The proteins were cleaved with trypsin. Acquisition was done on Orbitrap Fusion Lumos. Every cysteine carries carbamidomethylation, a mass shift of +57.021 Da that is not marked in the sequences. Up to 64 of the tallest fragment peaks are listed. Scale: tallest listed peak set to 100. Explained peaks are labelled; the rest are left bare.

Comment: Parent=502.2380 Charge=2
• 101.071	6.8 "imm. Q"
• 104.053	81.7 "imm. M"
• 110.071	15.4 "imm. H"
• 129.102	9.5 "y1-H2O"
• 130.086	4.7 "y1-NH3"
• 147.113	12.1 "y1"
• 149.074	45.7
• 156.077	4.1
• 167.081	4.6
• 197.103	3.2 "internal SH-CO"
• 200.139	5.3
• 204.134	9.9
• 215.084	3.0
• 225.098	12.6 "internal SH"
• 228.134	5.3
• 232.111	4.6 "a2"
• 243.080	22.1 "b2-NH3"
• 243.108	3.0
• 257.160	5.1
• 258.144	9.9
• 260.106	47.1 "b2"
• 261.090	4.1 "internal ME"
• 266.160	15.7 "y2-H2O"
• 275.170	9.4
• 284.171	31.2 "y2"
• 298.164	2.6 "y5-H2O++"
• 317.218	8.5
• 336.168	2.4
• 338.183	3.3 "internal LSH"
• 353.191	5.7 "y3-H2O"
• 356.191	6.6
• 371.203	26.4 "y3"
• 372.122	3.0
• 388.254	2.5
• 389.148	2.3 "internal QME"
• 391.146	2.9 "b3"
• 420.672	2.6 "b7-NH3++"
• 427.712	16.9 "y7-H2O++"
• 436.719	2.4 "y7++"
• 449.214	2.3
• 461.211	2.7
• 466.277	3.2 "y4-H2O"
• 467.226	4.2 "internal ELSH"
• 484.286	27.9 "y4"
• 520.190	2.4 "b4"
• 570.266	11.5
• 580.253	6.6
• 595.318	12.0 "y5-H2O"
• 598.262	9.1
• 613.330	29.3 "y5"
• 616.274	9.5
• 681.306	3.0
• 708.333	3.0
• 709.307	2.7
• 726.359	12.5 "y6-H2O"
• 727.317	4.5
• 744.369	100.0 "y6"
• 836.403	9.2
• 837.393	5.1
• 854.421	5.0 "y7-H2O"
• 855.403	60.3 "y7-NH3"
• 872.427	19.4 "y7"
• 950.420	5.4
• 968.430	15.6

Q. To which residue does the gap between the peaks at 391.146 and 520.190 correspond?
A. That is a gap of 129.044, so it matches glutamate (E) (residue mass 129.043).

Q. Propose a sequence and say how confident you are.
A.
  MQMELSHK	very strong

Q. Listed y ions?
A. y1, y2, y3, y4, y5, y6 and y7.